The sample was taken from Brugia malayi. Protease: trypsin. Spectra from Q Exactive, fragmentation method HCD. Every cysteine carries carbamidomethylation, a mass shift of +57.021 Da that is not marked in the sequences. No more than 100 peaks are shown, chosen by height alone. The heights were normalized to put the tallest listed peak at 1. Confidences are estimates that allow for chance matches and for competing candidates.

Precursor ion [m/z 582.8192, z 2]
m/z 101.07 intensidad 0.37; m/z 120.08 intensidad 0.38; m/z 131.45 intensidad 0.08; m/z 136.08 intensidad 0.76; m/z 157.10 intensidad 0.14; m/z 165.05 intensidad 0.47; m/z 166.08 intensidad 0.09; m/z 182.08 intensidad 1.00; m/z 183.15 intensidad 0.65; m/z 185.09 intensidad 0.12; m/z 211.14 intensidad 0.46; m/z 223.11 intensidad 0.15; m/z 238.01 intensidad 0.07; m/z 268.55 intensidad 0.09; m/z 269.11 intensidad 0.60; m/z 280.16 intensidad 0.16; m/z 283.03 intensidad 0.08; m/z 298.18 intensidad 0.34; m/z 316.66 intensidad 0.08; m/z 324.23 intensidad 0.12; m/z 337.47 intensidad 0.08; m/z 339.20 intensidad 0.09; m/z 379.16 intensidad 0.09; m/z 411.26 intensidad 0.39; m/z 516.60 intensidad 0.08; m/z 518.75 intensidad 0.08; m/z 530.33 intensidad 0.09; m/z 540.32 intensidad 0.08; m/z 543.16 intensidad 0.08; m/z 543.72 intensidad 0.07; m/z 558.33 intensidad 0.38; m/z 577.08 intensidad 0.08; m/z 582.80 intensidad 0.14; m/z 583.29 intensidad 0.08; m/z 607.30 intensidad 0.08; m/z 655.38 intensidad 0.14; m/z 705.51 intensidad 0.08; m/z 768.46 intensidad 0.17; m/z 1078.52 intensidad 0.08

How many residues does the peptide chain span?
It has 10 residues.

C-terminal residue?
Y, tyrosine.

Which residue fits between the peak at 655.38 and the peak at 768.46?
The difference is 113.08, which corresponds to leucine or isoleucine (L/I), residue mass 113.08.

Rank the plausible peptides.
SPLLFPIQSY
Confidence: 0.99
Other candidates: nothing close

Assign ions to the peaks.
immonium Q 101.07
immonium F 120.08
immonium Y 136.08
a2 157.10
y1 182.08
int(PL-28) 183.15
b2 185.09
int(PL) 211.14
y2 269.11
b3-18 280.16
b3 298.18
int(PLL) 324.23
int(PIQ) 339.20
y3-18 379.16
b4 411.26
a5 530.33
b5-18 540.32
b5 558.33
y5 607.30
b6 655.38
b7 768.46

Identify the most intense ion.
The peak at m/z 182.08 is y1: the last residue (Y), charge 1+.

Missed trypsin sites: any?
Zero missed sites.